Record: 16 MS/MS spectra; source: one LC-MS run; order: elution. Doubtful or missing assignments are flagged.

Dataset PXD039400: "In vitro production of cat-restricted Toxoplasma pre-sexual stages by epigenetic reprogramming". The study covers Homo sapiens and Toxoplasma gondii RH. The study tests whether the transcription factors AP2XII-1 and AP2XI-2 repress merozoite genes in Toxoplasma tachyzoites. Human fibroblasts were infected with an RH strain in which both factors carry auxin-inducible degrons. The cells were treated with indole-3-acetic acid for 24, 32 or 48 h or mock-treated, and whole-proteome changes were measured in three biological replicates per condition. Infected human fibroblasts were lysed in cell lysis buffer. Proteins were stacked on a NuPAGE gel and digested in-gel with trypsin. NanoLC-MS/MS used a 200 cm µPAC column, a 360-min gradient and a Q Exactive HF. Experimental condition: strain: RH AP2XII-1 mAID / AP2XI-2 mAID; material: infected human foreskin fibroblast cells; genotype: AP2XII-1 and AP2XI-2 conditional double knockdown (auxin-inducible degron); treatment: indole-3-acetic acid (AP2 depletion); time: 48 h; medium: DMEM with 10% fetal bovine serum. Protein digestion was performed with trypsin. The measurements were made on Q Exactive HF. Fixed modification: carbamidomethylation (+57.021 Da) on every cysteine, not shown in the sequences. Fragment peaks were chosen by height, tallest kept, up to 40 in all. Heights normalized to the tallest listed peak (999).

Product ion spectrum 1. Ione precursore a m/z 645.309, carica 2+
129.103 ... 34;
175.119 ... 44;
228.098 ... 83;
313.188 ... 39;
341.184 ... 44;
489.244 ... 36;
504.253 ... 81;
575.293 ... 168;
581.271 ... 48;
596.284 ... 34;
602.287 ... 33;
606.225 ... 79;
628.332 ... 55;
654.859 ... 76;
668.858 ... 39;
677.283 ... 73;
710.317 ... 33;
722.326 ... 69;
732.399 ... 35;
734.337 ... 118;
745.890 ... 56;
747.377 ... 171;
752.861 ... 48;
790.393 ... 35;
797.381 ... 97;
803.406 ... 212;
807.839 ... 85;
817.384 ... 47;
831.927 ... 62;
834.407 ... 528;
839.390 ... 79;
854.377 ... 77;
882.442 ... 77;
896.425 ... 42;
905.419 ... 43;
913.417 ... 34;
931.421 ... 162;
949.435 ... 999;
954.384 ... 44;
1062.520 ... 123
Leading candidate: (+42.01)-ANIDSTAANTNR [near certain, 99%]
Calculated monoisotopic mass: 1288.6008 Da
Share of listed intensity explained: 59%
Bonds covered: 7 of 11
Observed mass: 1288.603 Da
Assigned peaks:
y9: 949.435
y8: 834.407
y7: 747.377
y5: 575.293
y9-H2O: 931.421
y10: 1062.520
b2: 228.098
y4: 504.253
y8-NH3: 817.384
y1: 175.119
b3: 341.184
a3: 313.188

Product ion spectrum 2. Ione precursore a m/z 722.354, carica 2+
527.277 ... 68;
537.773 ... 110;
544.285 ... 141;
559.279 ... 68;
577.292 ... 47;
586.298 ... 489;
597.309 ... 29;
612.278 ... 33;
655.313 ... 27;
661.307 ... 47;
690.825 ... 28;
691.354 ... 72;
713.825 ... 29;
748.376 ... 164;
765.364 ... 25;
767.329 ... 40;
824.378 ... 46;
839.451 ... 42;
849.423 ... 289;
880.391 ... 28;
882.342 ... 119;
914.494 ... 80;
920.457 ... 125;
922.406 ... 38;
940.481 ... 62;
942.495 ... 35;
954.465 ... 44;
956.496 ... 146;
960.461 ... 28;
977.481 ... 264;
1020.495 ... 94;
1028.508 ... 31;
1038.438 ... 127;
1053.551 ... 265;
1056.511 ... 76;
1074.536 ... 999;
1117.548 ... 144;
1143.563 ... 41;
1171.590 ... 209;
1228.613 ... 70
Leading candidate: TPQPPVYPM(+15.99)NAGR [very likely, 90%]
Calculated monoisotopic mass: 1442.6976 Da
Share of listed intensity explained: 19%
Bonds covered: 4 of 12
Observed mass: 1442.693 Da
Assigned peaks:
y10-CH4SO: 1053.551
y9-CH4SO: 956.496
y10: 1117.548
y9: 1020.495
y10^2+: 559.279
y10-CH4SO^2+: 527.277
y6: 661.307
y7: 824.378
y6-CH4SO: 597.309

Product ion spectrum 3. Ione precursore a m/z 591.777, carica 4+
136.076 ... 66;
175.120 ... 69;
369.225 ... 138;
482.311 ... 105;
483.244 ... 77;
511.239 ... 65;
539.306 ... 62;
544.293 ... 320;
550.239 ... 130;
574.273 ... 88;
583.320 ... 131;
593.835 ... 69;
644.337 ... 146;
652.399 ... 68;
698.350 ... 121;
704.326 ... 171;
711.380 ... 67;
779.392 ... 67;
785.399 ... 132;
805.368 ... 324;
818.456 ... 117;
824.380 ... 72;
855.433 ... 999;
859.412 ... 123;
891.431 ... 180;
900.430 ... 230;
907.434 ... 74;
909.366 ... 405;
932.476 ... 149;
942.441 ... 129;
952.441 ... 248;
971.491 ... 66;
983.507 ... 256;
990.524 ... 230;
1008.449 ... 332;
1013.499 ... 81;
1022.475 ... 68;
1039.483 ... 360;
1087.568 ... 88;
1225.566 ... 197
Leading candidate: YSIM(+15.99)HPGTHVWPHTGPTNCR [very likely, 90%]
Calculated monoisotopic mass: 2363.0688 Da
Share of listed intensity explained: 25%
Bonds covered: 8 of 19
Observed mass: 2363.079 Da
Assigned peaks:
y9: 1039.483
y7: 805.368
y10: 1225.566
y6: 704.326
y4: 550.239
y8: 942.441
b15^2+: 859.412
y1: 175.120
b9-H2O: 1022.475
immonium Y: 136.076
y9-H2O^2+: 511.239

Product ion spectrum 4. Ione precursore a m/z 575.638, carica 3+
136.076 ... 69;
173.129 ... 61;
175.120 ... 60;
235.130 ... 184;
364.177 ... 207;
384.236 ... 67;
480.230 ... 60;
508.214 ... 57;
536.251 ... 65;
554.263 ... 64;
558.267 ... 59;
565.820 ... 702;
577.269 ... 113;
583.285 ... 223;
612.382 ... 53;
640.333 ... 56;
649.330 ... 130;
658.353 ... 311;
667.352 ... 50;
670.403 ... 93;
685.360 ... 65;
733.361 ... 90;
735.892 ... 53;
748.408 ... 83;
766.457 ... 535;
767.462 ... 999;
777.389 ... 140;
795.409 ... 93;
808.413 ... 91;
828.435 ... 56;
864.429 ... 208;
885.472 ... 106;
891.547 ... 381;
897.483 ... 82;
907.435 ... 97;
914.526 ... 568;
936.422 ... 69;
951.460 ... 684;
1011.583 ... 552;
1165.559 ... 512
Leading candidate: VYALLPDSAHPSAQQK [toss-up, 60%]
Observed mass: 1723.892 Da
Assigned peaks:
y11: 1165.559
y6: 658.353
y11^2+: 583.285
y7-H2O: 777.389
y7: 795.409
immonium Y: 136.076
y6-H2O: 640.333

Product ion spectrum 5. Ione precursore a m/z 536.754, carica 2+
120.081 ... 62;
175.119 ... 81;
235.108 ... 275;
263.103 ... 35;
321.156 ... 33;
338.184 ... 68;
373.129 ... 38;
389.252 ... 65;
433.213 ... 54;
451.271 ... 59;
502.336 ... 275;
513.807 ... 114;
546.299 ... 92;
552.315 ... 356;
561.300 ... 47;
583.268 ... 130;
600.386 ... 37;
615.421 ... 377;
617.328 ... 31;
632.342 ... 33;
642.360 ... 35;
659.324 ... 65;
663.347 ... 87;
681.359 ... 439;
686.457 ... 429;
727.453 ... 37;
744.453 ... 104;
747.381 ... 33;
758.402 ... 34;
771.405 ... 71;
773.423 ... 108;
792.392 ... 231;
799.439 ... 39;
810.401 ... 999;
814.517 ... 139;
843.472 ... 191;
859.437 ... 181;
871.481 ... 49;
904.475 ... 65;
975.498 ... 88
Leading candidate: DFEETLYR [near certain, 99%]
Calculated monoisotopic mass: 1071.4873 Da
Share of listed intensity explained: 48%
Bonds covered: 6 of 7
Observed mass: 1071.493 Da
Assigned peaks:
y6: 810.401
y5: 681.359
y4: 552.315
a2: 235.108
y6-H2O: 792.392
y5-H2O: 663.347
y1: 175.119
y2: 338.184
immonium F: 120.081
y3: 451.271
b2: 263.103
y2-NH3: 321.156
Apparently also in the isolation window: GSDQAIITLR, 2+, precursor 537.30. Ions: y3 389.252, y4 502.336, y5 615.421, y6 686.457, y7 814.517

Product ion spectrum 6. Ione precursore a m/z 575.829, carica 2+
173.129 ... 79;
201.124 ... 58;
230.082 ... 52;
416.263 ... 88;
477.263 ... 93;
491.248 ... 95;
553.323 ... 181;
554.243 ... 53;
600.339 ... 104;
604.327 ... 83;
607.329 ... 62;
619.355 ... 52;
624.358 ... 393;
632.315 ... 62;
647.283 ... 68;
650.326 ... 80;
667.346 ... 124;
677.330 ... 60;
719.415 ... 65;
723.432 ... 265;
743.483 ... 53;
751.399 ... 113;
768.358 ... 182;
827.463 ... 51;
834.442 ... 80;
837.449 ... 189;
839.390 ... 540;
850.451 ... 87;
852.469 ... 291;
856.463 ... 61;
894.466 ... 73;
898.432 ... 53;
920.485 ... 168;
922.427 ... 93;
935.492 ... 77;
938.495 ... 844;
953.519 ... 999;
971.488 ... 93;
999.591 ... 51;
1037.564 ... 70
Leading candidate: IVTGLLTYDR [very likely, 90%]
Calculated monoisotopic mass: 1149.6394 Da
Share of listed intensity explained: 23%
Bonds covered: 4 of 9
Observed mass: 1149.643 Da
Assigned peaks:
y8: 938.495
y7: 837.449
y8-H2O: 920.485
y5: 667.346
y5-NH3: 650.326
y9: 1037.564

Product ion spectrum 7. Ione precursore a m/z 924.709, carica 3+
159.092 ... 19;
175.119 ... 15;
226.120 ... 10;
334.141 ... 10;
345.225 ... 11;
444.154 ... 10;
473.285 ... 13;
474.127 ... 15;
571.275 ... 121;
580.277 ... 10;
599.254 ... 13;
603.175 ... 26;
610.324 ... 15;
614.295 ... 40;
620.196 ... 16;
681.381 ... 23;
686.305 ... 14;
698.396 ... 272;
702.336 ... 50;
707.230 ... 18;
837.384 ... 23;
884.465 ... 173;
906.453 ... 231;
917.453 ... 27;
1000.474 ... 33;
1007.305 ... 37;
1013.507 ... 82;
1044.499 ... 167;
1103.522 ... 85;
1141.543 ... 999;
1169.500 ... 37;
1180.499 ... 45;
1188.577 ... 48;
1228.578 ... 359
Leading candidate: QCSDESCSAFGEWSPCGEPQQGLR [very likely, 90%]
Calculated monoisotopic mass: 2771.1010 Da
Share of listed intensity explained: 73%
Bonds covered: 10 of 23
Observed mass: 2771.105 Da
Assigned peaks:
y10: 1141.543
y11: 1228.578
y6: 698.396
y8: 884.465
y9: 1044.499
y10^2+: 571.275
b5-NH3: 603.175
immonium W: 159.092
b6: 707.230
b5: 620.196
b4-NH3: 474.127
y1: 175.119
y4: 473.285
y3: 345.225
int. PCGE: 444.154
int. FGE: 334.141
int. PQ: 226.120

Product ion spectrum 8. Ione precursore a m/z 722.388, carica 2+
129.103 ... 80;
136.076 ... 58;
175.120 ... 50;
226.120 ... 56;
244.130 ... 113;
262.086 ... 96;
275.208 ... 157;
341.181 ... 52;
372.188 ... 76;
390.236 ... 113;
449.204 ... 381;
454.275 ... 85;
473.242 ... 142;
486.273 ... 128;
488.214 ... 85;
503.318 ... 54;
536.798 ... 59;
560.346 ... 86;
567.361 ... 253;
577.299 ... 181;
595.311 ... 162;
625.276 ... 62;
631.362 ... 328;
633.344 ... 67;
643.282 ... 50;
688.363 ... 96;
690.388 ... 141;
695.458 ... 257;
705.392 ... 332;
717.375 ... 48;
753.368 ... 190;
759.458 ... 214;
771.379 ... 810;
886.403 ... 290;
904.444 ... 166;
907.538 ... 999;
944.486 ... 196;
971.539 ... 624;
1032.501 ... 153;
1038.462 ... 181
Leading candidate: (-17.03)-QFLTPDKPVM(+15.99)LR [very likely, 90%]
Calculated monoisotopic mass: 1442.7592 Da
Share of listed intensity explained: 43%
Bonds covered: 5 of 11
Observed mass: 1442.761 Da
Assigned peaks:
y8-CH4SO: 907.538
y8: 971.539
y5: 631.362
y6-CH4SO: 695.458
y5-CH4SO: 567.361
y6: 759.458
b4: 473.242
prec-CH4SO^2+: 690.388
y8^2+: 486.273
y8-CH4SO^2+: 454.275
y9^2+: 536.798
int. PDK: 341.181
y1: 175.120

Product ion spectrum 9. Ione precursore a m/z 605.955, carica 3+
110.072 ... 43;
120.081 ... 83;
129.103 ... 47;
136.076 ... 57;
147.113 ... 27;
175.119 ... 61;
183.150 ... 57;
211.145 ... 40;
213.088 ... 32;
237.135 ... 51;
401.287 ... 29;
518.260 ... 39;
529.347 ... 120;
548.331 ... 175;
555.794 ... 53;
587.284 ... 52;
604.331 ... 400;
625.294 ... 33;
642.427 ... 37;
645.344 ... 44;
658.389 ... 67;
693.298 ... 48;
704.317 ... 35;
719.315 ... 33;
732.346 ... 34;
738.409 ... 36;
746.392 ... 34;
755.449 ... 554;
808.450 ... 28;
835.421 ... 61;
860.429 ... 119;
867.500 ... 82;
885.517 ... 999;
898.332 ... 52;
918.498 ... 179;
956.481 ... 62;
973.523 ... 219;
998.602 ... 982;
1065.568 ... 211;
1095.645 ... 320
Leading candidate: SCEMDKFYPEQLLR [near certain, 99%]
Calculated monoisotopic mass: 1814.8331 Da
Share of listed intensity explained: 26%
Bonds covered: 7 of 13
Observed mass: 1814.843 Da
Assigned peaks:
y6: 755.449
y8: 1065.568
y7: 918.498
y4: 529.347
immonium F: 120.081
y5: 658.389
y1: 175.119
immonium Y: 136.076
b7: 898.332
y6-NH3: 738.409
y3: 401.287

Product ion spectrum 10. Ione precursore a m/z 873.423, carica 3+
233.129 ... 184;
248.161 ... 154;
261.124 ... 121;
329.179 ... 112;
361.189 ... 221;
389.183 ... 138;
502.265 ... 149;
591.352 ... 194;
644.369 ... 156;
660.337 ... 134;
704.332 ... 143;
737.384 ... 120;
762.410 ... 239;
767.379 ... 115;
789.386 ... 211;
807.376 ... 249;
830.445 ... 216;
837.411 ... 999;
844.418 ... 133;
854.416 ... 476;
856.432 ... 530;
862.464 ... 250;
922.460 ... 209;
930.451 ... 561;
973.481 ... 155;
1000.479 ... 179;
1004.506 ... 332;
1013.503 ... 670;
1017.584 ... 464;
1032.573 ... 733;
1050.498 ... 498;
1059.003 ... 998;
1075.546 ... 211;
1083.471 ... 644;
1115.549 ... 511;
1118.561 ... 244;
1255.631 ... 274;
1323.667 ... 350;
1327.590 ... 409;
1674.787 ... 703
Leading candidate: AGPYIQEWPQNEERDVDMLVTK [very likely, 90%]
Calculated monoisotopic mass: 2617.2483 Da
Share of listed intensity explained: 33%
Bonds covered: 6 of 21
Observed mass: 2617.247 Da
Assigned peaks:
y14^2+: 837.411
y17^2+: 1059.003
y15^2+: 930.451
y18^2+: 1115.549
y17-NH3^2+: 1050.498
a4: 361.189
y5: 591.352
y2: 248.161
b5: 502.265
b4: 389.183

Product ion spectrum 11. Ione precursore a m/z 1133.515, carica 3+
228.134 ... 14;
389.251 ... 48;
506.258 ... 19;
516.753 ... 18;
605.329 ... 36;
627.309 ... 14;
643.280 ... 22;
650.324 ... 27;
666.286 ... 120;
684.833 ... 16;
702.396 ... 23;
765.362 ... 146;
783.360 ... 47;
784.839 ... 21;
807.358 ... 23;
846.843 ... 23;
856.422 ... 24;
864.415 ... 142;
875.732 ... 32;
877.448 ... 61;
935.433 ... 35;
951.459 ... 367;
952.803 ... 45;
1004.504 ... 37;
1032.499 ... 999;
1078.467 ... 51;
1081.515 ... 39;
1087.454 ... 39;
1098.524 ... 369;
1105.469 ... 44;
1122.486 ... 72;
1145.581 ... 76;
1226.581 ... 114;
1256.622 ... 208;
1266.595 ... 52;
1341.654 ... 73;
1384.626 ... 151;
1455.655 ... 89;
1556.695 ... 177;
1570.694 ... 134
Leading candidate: QMYEEGIRDYVAQMGASNEQFSVVCTETR [very likely, 90%]
Calculated monoisotopic mass: 3397.5013 Da
Share of listed intensity explained: 48%
Bonds covered: 12 of 28
Observed mass: 3397.523 Da
Assigned peaks:
y9: 1098.524
y8: 951.459
y13: 1556.695
b11: 1384.626
y6: 765.362
y7: 864.415
y5: 666.286
y10: 1226.581
b12: 1455.655
b9: 1122.486
b19-NH3^2+: 1078.467
b13-H2O^2+: 783.360
b9-NH3: 1105.469
b10^2+: 643.280
y4: 506.258

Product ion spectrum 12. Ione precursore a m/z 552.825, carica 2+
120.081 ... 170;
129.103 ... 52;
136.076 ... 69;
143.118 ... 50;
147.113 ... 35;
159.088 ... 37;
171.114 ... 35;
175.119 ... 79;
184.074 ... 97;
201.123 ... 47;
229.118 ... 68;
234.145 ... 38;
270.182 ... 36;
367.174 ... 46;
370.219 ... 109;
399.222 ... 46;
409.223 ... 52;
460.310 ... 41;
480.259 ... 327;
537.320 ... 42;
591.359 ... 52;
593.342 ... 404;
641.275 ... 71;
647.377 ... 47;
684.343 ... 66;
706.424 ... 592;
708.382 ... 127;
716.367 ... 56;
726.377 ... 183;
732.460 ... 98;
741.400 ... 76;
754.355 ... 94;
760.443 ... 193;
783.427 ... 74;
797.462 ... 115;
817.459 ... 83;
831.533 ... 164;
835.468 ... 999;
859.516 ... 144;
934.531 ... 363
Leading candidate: GLVELLAAYR [near certain, 99%]
Calculated monoisotopic mass: 1103.6339 Da
Share of listed intensity explained: 59%
Bonds covered: 7 of 9
Observed mass: 1103.635 Da
Assigned peaks:
y7: 835.468
y6: 706.424
y5: 593.342
y8: 934.531
y4: 480.259
y7-H2O: 817.459
y1: 175.119
immonium Y: 136.076
int. VE: 229.118
y3: 409.223
a2: 143.118
int. VE-CO: 201.123
b4: 399.222
b3: 270.182
b2: 171.114

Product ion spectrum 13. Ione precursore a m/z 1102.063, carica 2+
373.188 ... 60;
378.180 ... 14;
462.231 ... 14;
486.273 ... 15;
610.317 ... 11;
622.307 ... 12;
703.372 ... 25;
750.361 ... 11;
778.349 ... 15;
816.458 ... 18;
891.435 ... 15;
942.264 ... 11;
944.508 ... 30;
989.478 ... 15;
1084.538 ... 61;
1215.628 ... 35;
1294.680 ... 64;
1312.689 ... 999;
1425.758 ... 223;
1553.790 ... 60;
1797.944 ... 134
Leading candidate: AGGGYPFQLPDGVQIQIASER [very likely, 90%]
Calculated monoisotopic mass: 2202.1069 Da
Share of listed intensity explained: 90%
Bonds covered: 8 of 20
Observed mass: 2202.111 Da
Assigned peaks:
y12: 1312.689
y13: 1425.758
y16: 1797.944
y12-H2O: 1294.680
int. PFQ: 373.188
y11: 1215.628
y8: 944.508
y6: 703.372
y7: 816.458
int. PFQL: 486.273
b9: 891.435
b8: 778.349
y4: 462.231
int. PDGVQI: 610.317

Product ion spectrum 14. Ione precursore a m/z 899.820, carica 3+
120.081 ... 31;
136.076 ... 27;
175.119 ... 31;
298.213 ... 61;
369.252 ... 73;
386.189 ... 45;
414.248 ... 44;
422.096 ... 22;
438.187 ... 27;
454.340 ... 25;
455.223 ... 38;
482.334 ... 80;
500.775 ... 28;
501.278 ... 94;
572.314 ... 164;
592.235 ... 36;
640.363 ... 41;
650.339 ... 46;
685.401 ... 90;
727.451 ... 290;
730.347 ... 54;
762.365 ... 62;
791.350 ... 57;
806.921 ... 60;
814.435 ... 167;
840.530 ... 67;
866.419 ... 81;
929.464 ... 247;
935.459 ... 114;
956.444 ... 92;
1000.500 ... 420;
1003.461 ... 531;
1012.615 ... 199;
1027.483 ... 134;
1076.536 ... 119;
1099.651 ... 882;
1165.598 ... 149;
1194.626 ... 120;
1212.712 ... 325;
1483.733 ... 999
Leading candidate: ALLALIFSPCKPEASVADELASPAAR [very likely, 90%]
Calculated monoisotopic mass: 2696.4207 Da
Share of listed intensity explained: 42%
Bonds covered: 12 of 25
Observed mass: 2696.438 Da
Assigned peaks:
y15: 1483.733
y10: 1000.500
y9: 929.464
y8: 814.435
y6: 572.314
y5: 501.278
y7: 685.401
b5: 482.334
b4: 369.252
b3: 298.213
int. PCK: 386.189
y4: 414.248
y1: 175.119
immonium F: 120.081
a5: 454.340
Apparently also in the isolation window: LSLSNAISTALPLTQLR, 2+, precursor 899.53. Ions: y6 727.451, y7 840.530, y9 1012.615, y10 1099.651

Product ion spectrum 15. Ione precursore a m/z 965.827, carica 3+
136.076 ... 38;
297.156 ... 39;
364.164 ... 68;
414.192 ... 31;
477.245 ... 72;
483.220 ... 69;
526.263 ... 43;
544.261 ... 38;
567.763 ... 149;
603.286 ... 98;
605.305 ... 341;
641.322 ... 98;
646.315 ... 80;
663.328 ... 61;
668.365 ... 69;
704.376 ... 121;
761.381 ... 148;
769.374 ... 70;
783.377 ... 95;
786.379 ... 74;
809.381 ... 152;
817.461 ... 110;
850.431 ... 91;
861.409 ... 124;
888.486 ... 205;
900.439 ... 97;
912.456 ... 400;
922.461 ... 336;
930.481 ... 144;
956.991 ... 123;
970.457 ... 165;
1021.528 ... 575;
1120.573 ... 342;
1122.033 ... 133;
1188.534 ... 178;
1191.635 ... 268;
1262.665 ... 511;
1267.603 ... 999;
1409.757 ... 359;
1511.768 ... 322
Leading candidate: LYQAEGVPTEALEYTDNLALVGALCGK [very likely, 90%]
Calculated monoisotopic mass: 2894.4372 Da
Share of listed intensity explained: 15%
Bonds covered: 7 of 26
Observed mass: 2894.459 Da
Assigned peaks:
y6: 605.305
y9: 888.486
b7: 761.381
y7: 704.376
y8: 817.461
y4: 477.245
y3: 364.164
immonium Y: 136.076
Apparently also in the isolation window: GSTTATFAAVVLYVENER, 2+, precursor 964.49. Ions: y5 646.315, y6 809.381, y7 922.461, y8 1021.528, y10 1191.635, y11 1262.665

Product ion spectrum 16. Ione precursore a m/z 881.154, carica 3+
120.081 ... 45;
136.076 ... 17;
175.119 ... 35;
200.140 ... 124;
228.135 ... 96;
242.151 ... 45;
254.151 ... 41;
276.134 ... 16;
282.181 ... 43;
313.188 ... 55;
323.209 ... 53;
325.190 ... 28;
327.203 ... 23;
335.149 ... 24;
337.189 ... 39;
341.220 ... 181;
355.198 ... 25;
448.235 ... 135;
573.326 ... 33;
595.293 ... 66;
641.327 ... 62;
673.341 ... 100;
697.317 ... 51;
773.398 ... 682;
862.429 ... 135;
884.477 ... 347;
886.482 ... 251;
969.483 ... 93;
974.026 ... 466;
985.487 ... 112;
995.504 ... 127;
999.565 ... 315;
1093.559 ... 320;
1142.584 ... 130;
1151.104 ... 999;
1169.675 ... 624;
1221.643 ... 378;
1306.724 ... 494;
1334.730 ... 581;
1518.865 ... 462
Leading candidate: NLLPGVTPETALEHGILLPLDICR [very likely, 90%]
Calculated monoisotopic mass: 2640.4309 Da
Share of listed intensity explained: 45%
Bonds covered: 11 of 23
Observed mass: 2640.440 Da
Assigned peaks:
y6: 773.398
y10: 1169.675
y11: 1306.724
y17^2+: 974.026
y8: 999.565
y7: 886.482
b3: 341.220
y3: 448.235
a2: 200.140
b2: 228.135
b3-H2O: 323.209
int. PGV: 254.151
y1: 175.119
int. PGVT: 355.198
y2: 335.149